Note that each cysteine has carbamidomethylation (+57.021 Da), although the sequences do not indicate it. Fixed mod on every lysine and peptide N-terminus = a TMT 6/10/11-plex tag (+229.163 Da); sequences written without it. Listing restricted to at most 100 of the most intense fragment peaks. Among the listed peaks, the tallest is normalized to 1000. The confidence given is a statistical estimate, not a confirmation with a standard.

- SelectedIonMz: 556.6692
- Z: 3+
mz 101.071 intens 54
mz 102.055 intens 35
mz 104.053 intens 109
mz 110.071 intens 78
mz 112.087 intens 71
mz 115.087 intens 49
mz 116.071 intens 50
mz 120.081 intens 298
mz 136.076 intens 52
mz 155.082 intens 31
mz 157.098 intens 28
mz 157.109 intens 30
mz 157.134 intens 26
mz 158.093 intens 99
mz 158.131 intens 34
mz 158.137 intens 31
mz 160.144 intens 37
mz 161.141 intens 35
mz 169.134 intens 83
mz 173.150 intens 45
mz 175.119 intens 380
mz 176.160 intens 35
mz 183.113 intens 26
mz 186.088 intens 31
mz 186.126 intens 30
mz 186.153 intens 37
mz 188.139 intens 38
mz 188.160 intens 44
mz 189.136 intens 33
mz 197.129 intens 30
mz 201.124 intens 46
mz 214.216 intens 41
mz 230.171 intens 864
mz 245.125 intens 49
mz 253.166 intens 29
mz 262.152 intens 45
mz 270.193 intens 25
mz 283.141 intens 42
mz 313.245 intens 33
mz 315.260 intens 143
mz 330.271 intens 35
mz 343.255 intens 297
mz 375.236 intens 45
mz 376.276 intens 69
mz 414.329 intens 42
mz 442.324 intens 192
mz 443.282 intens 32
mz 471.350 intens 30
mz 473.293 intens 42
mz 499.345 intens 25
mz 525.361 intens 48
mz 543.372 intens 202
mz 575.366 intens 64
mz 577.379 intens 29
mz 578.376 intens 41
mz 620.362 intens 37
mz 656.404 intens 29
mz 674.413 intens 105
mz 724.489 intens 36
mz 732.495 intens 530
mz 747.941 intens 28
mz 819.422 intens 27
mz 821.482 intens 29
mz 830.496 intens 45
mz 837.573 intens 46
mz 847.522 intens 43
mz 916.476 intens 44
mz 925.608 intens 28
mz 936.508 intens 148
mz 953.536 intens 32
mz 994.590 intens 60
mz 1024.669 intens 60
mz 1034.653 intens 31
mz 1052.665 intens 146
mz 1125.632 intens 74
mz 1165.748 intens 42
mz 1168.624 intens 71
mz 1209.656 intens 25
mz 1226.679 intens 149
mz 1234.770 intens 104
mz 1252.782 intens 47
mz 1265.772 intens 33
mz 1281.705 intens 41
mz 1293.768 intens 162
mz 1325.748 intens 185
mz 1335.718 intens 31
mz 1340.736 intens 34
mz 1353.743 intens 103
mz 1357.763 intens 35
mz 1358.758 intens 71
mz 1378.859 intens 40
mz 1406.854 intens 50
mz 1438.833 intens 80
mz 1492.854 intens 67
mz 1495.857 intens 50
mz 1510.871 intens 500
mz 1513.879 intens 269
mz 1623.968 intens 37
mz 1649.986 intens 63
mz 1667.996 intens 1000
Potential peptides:
  LVTMFDKLSR - almost certain
Chemical formula: C70[13C]8H132N16[15N]2O19S
Source protein: Chaperone Ric-8A (RIC8A, Q9NPQ8)
Protein positions: 483-492
Order taken from the database: none
Assignments:
immonium M: 104.053
immonium R-NH3: 112.087
immonium F: 120.081
y1-H2O+: 157.109
y1-NH3+: 158.093
y1+: 175.119
whole tag: 230.171
y2-NH3+: 245.125
y2+: 262.152
a1+: 315.260
b1+: 343.255
y3+: 375.236
a2+: 414.329
b2+: 442.324
b3-H2O+: 525.361
b3+: 543.372
int FDK: 620.362
b4-H2O+: 656.404
b4+: 674.413
y4+: 732.495
b5+: 821.482
y5-NH3+: 830.496
y5+: 847.522
b6+: 936.508
y6+: 994.590
y7+: 1125.632
y8-NH3+: 1209.656
y8+: 1226.679
a7+: 1265.772
b7+: 1293.768
y9+: 1325.748
a8+: 1378.859
b8+: 1406.854
prec+: 1667.996

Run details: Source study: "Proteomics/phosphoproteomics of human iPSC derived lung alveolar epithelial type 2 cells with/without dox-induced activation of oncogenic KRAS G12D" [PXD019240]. The sample derives from Homo sapiens. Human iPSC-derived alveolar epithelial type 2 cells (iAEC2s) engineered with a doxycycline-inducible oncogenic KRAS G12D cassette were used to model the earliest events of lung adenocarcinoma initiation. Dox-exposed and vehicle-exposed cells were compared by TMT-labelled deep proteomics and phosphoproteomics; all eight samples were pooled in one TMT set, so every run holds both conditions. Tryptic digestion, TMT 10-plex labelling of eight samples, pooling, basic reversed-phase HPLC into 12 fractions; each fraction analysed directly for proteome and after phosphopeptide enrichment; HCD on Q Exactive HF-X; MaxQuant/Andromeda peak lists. Sample details: strain: iPSC line with NKX2-1 GFP and SFTPC tdTomato reporters; material: iPSC-derived alveolar epithelial type 2 cells; genotype: doxycycline-inducible KRAS G12D in AAVS1; extract: whole proteome; tmt mix: doxycycline vs vehicle. Digestion: trypsin. Instrument: Q Exactive HF-X. Peaks come from MaxQuant's processed lists, in which most multiply charged fragments are given as 1+.